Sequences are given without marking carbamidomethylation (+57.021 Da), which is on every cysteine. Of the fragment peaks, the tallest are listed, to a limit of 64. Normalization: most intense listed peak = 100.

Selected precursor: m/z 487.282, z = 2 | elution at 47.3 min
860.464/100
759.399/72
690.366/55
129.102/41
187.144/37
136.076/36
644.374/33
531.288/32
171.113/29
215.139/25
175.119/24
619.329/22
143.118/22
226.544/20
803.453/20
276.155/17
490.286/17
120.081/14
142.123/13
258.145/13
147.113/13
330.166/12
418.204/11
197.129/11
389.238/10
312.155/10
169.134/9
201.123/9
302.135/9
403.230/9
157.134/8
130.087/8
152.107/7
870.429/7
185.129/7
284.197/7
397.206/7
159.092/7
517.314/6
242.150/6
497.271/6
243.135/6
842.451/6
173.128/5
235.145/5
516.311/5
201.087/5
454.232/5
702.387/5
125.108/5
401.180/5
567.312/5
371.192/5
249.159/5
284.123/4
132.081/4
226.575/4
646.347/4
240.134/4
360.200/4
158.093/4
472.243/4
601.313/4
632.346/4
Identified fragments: 129.102 = y1-H2O | 130.087 = y1-NH3 | 143.118 = a2 | 147.113 = y1 | 171.113 = b2 | 242.150 = GLA internal | 258.145 = y2-H2O | 276.155 = y2 | 284.123 = AET-H2O internal | 284.197 = b3 | 302.135 = AET internal | 371.192 = GLAE internal | 389.238 = y3 | 490.286 = y4 | 567.312 = b6-H2O | 601.313 = y5-H2O | 619.329 = y5 | 690.366 = y6 | 803.453 = y7 | 860.464 = y8
Interpretation: LGLAETIEK, 99%
PTMs: none
Calculated monoisotopic mass: 972.5492 Da
Bonds covered: 8 of 8
Source protein: Maltose/maltodextrin transport system permease protein (Ferpe_0983, H9UC50)
Location: 255-263
Measured neutral mass: 972.549 Da
Residues the ladder does not order: none
Probable co-eluting peptide: LTDILNER, 2+, precursor 487.27. Ions: 175.119 = y1 | 215.139 = b2 | 330.166 = b3 | 418.204 = y3 | 531.288 = y4 | 644.374 = y5 | 759.399 = y6

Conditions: Sample source (organism): Fervidobacterium pennivorans DSM 9078. The sample: strain: DSM 9078; genome: CP003260. Protein cleavage by trypsin. The experiment used Orbitrap Exploris 480 as its mass spectrometer.